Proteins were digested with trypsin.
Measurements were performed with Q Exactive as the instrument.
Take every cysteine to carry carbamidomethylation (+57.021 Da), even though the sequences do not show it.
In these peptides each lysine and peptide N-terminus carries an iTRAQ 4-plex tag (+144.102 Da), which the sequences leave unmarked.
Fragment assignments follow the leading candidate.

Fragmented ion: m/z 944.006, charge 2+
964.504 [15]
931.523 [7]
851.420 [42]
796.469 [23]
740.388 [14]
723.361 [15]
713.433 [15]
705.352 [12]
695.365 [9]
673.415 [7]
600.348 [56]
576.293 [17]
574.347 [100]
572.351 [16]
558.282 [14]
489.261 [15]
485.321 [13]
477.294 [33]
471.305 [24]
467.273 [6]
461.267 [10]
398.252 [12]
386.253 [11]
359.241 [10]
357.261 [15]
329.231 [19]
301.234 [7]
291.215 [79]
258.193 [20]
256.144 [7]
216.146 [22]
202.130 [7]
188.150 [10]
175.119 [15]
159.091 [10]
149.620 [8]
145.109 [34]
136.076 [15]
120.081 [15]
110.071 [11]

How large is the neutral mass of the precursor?
Take the m/z, subtract 1.00728, multiply what remains by 2, and you get 1885.997 Da.

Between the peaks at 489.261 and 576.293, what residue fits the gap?
Peak-to-peak difference 87.032; matches serine (S), residue mass 87.032.

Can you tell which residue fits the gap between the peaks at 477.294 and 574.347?
Gap of 97.053 observed, consistent with residue mass 97.053 for proline (P).

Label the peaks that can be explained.
291.215 (y1); 477.294 (y2); 574.347 (y3); 673.415 (y4); 216.146 (b1); 329.231 (b2); 489.261 (b3); 576.293 (b4); 723.361 (b5); 851.420 (b6); 964.504 (b7); 558.282 (b4-H2O); 705.352 (b5-H2O); 188.150 (a1); 301.234 (a2); 461.267 (a3); 695.365 (a5); 120.081 (imm(F)); 136.076 (imm(Y)); 159.091 (imm(W)); 145.109 (tag ion)

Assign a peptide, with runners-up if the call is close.
ALCSFQIYSVPWK - 99%

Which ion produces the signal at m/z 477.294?
The peak at m/z 477.294 belongs to y2, i.e. the last 2 residues (WK), charge 1+.

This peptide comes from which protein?
Cystatin-C (Cst3, P21460), residues 115 to 127.

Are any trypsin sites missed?
No missed sites.